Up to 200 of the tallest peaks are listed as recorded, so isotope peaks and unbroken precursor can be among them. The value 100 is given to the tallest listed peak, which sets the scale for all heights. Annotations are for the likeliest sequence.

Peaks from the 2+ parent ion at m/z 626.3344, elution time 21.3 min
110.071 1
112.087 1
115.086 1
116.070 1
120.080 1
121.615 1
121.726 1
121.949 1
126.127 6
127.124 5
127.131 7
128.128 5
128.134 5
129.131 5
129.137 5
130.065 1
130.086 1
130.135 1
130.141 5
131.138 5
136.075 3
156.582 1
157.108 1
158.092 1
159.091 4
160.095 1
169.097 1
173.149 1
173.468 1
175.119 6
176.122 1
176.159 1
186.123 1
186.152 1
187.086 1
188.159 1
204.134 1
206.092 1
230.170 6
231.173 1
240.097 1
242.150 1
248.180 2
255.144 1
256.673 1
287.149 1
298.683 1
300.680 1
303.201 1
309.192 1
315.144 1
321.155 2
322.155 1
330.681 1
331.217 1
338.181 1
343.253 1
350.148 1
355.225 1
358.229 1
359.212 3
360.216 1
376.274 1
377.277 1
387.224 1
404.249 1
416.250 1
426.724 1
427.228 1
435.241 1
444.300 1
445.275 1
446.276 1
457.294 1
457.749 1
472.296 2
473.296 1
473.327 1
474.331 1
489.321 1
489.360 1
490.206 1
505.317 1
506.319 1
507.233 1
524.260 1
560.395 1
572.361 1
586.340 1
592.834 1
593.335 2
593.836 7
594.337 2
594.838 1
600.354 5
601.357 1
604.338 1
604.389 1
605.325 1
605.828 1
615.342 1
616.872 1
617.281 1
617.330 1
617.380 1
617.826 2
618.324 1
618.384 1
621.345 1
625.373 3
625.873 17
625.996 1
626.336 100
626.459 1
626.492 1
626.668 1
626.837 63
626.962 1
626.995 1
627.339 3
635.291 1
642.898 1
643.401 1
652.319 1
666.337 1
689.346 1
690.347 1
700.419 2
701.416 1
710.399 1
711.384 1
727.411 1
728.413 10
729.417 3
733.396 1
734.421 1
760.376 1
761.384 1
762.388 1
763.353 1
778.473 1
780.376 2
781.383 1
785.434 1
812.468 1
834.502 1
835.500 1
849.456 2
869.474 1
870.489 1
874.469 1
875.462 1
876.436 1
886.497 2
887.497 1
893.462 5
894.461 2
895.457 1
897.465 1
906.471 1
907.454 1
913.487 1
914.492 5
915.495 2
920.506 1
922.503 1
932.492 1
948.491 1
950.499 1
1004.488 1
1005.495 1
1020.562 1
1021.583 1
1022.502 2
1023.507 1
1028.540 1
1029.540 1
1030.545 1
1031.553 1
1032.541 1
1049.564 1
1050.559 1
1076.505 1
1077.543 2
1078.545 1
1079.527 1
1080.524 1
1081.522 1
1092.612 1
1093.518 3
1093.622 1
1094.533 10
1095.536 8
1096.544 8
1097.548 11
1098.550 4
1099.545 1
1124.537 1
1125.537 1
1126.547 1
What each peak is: y1+ +R 175.119; y2+ +Y 338.181; y3+ +W 524.260; y4+ +Q 652.319; y5+ +Q 780.376; y6+ +L 893.462; b1+ +(tmt)-E 359.212; b2+ +L 472.296; b3+ +Q 600.354; b4+ +Q 728.413; b5+ +W 914.492; y1-H2O+ 157.108; y1-NH3+ 158.092; y2-NH3+ 321.155; y3-NH3+ 507.233; y4-NH3+ 635.291; y5-NH3+ 763.353; y6-NH3+ 876.436; b4-H2O+ 710.399; b4-NH3+ 711.384; b5-NH3+ 897.465; a1+ 331.217; a2+ 444.300; a3+ 572.361; a4+ 700.419; a5+ 886.497; parent-H2O++ 617.330; parent-NH3++ 617.826; parent++ 626.336; LQ internal 242.150; QW-CO internal 287.149; QW internal 315.144; WY-CO internal 322.155; WY internal 350.148; imm. R-NH3 112.087; imm. Y 136.075; imm. W 159.091; cleaved tag 230.170; reporter ion 126.127; reporter ion 127.124; reporter ion 127.131; reporter ion 128.128; reporter ion 128.134; reporter ion 129.131; reporter ion 129.137; reporter ion 130.135; reporter ion 130.141; reporter ion 131.138; imm. W M+1 160.095; y1+ M+1 176.122; cleaved tag M+1 231.173; b1+ M+1 360.216; b2+ M+1 473.296; b3+ M+1 601.357; parent-NH3++ M+1 618.324; a4+ M+1 701.416; b4+ M+1 729.417; y5+ M+1 781.383; a5+ M+1 887.497; y6+ M+1 894.461; y6+ M+2 895.457; b5+ M+1 915.495
Call: (tmt)-ELQQWYR - near certain
Modifications: a TMT 6/10/11-plex tag on the N-terminus
Elemental formula: C55[13C]4H87N14[15N]O15
Monoisotopic mass: 1250.6611 Da
Bonds covered: 6 of 6
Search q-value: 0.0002
Protein: Calcium-binding protein NCS-1 (CTHT_0030160, G0S3P8)
Organism: Chaetomium thermophilum
Measured neutral mass: 1250.654 Da
Stretches of unproven order: none

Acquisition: Sample source (organism): Thermochaetoides thermophila. Sample conditions: strain: CGMCC 3.17990; material: mycelium; medium: CCM medium; time: 3 days growth; temperature: 30, 50 and 55 °C mixed in one TMT set; fraction: 9. Enzymatic digestion was performed using trypsin. Data were collected with HCD fragmentation on Q Exactive Plus.